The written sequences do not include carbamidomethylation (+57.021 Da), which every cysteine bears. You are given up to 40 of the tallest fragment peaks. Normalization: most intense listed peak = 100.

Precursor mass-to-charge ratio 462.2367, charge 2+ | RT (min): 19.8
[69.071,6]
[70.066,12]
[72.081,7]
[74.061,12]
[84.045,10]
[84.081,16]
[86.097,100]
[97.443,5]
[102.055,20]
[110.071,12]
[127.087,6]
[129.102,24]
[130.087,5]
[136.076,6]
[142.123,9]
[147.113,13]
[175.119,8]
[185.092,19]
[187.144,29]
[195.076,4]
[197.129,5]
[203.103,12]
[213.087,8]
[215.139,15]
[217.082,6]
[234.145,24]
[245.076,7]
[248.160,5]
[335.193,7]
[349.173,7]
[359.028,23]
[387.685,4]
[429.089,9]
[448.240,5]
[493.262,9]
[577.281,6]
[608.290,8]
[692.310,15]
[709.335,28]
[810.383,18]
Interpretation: ITTDSASTK - 99%
Elemental formula: C37H66N10O17
Mass error: -2.0 ppm
Explained intensity: 64%
Protein match: Pleckstrin homology domain containing, family A member 5 (Plekha5, E9Q6H8)
Peak annotations: 74.061 [immonium T], 84.081 [immonium K-NH3], 86.097 [immonium L/I], 129.102 [y_1-H2O], 130.087 [y_1-NH3], 147.113 [y_1], 185.092 [internal-TT-H2O], 187.144 [a_2], 197.129 [b_2-H2O], 203.103 [internal-TT], 215.139 [b_2], 217.082 [internal-TD], 248.160 [y_2], 335.193 [y_3], 493.262 [y_5], 608.290 [y_6], 692.310 [y_7-NH3], 709.335 [y_7], 810.383 [y_8]

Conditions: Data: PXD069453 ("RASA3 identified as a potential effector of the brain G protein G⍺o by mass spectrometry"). The biological source of the sample is Mus musculus. Recorded for this sample: material: whole brain lysate immunoprecipitate; treatment: anti-Gαo IP, GDP; dose: 100 µM nucleotide; extract: gel plug in-gel tryptic digest. Digestion was done with trypsin. Instrument: Q Exactive Plus, HCD.